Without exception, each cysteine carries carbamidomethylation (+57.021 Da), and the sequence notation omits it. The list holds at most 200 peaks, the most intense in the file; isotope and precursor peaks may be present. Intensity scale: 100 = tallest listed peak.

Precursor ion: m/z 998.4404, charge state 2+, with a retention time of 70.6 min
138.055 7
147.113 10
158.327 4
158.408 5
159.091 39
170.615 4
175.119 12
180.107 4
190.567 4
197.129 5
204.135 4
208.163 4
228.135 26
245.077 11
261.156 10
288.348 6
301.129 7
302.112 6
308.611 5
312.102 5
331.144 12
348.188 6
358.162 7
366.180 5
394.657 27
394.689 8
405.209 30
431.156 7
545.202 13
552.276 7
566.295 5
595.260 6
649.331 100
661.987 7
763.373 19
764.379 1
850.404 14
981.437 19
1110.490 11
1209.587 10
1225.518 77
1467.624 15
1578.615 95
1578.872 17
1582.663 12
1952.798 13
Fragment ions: 147.113 (y1), 204.135 (y2), 261.156 (y3), 348.188 (y4), 405.209 (y5), 552.276 (y6), 649.331 (y7), 763.373 (y8), 850.404 (y9), 981.437 (y10), 1110.490 (y11), 1225.518 (y12), 1582.663 (y15), 228.135 (b2), 245.077 (internal DE), 301.129 (internal NW), 302.112 (internal WD), 358.162 (internal DEI), 431.156 (internal WDE), 545.202 (internal NWDE), 159.091 (imm. W), 764.379 (y8 isotope)
Rank 1: INWDEIDEMSNPFGSGGK [99%]
Formula: C86H126N22O31S | Intensity explained: 61% | Backbone bonds with an ion: 14 of 17 | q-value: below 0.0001 | From protein: Putative transforming acidic coiled-coil containing protein 1/2 (A0A3Q0KF23) | Position in protein: 14-31 | Species: Schistosoma mansoni | Observed mass: 1994.866 Da | Stretches of unproven order: I1-N2, D4-I6

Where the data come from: In terms of species, the sample is from Schistosoma mansoni. Experimental condition: material: esophageal fragment; time: adult, 45 days after mouse infection. Digestion of the proteins employed trypsin.